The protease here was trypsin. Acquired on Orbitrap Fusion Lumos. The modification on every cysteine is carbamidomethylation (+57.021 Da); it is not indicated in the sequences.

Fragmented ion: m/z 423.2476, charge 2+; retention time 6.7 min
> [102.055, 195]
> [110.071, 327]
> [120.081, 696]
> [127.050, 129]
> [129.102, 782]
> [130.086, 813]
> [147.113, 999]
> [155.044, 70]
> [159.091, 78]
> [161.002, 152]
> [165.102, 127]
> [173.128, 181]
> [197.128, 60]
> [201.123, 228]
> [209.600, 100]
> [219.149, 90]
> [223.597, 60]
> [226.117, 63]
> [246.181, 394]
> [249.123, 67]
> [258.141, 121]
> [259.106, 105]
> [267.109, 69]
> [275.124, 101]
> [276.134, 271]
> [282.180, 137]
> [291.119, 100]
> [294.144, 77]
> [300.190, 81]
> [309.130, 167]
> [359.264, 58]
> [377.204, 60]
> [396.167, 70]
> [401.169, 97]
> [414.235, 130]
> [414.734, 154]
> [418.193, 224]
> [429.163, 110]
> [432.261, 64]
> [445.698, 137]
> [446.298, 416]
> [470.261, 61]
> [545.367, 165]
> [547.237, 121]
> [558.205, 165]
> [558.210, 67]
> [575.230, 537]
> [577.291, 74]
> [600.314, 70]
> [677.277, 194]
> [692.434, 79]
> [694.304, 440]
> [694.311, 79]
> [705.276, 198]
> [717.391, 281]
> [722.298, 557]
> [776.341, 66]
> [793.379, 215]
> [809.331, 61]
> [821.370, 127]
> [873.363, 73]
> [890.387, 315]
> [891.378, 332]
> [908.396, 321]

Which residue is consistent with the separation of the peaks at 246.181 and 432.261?
The two peaks differ by 186.080; this matches tryptophan (W), residue mass 186.079.

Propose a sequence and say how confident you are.
KGLDWVK
ID confidence: 95%

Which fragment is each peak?
y1: 147.113
y2: 246.181
y3: 432.261
y6: 717.391
b4: 414.235
b5: 600.314
y1-H2O: 129.102
y1-NH3: 130.086
b3-NH3: 282.180
prec-NH3 2+: 414.734
immonium W: 159.091